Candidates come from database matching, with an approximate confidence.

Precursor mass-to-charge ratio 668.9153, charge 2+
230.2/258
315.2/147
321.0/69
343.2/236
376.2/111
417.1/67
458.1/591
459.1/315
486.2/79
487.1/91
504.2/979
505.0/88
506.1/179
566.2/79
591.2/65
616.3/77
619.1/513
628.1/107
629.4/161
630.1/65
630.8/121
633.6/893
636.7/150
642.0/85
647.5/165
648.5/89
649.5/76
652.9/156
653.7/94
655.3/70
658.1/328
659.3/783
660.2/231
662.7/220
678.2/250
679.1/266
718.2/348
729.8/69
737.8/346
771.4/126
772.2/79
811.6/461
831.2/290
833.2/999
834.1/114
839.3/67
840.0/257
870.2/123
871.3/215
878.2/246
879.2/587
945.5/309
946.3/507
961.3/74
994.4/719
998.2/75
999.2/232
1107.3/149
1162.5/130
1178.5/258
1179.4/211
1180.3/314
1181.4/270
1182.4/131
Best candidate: (tmt)-LYLVDQK(tmt) (confident, 98%)
Calculated monoisotopic mass: 1335.8168 Da; Error: -0.5 ppm; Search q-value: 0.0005; Source protein: Ectoderm-neural cortex protein 1 (Enc1, O35709); Species: Mus musculus; Precursor neutral mass: 1335.816 Da; Stretches of unproven order: V4-D5
Fragment ions: y1 376.2, y2 504.2, y4 718.2, y5 831.2, y6 994.4, b1 343.2, b2 506.1, b5 833.2, b6 961.3, y2-H2O 486.2, y2-NH3 487.1, a1 315.2, a3 591.2, y3 or b3 619.1, y2 iso1 505.0, b5 iso1 834.1

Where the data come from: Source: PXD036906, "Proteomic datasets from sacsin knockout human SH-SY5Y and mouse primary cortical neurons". Sample species: Mus musculus. The peptides come from proteins digested with trypsin. Fragmentation used: CID. Low-resolution MS/MS; allow 0.5 m/z on fragment masses.